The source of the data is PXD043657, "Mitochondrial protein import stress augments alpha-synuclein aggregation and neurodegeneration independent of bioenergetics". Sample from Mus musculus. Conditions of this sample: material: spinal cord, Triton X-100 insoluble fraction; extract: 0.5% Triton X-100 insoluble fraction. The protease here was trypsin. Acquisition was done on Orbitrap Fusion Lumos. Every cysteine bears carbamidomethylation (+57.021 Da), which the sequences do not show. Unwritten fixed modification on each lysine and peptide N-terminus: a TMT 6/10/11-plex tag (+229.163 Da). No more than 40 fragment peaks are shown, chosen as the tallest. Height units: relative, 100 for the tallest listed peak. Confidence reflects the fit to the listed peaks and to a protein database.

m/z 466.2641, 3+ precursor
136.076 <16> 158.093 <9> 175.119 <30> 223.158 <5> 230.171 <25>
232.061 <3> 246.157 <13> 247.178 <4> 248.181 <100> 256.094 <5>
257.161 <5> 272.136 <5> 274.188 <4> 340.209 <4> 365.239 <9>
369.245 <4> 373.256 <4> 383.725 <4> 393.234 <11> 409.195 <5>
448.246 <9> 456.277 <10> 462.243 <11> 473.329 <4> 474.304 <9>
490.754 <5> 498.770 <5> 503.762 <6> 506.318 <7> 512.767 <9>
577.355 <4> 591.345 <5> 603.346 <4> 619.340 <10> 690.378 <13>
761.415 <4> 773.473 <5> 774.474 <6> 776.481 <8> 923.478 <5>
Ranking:
#1 RSYASETVVR | secure, 99%
Calculated mass: 1395.7673 Da
Error: +2.3 ppm
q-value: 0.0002
Precursor neutral mass: 1395.770 Da
Interpreted peaks:
136.076 <16>[immonium Y] 158.093 <9>[y1-NH3] 175.119 <30>[y1] 223.158 <5>[none] 230.171 <25>[whole tag]
232.061 <3>[none] 246.157 <13>[none] 247.178 <4>[none] 248.181 <100>[none] 256.094 <5>[none]
257.161 <5>[y2-NH3] 272.136 <5>[none] 274.188 <4>[y2] 340.209 <4>[none] 365.239 <9>[none]
369.245 <4>[none] 373.256 <4>[y3] 383.725 <4>[none] 393.234 <11>[none] 409.195 <5>[none]
448.246 <9>[none] 456.277 <10>[b2-NH3] 462.243 <11>[b6^2+] 473.329 <4>[none] 474.304 <9>[y4]
490.754 <5>[none] 498.770 <5>[none] 503.762 <6>[b7-H2O^2+] 506.318 <7>[none] 512.767 <9>[b7^2+]
577.355 <4>[none] 591.345 <5>[none] 603.346 <4>[y5] 619.340 <10>[b3-NH3] 690.378 <13>[y6]
761.415 <4>[y7] 773.473 <5>[none] 774.474 <6>[none] 776.481 <8>[none] 923.478 <5>[b6]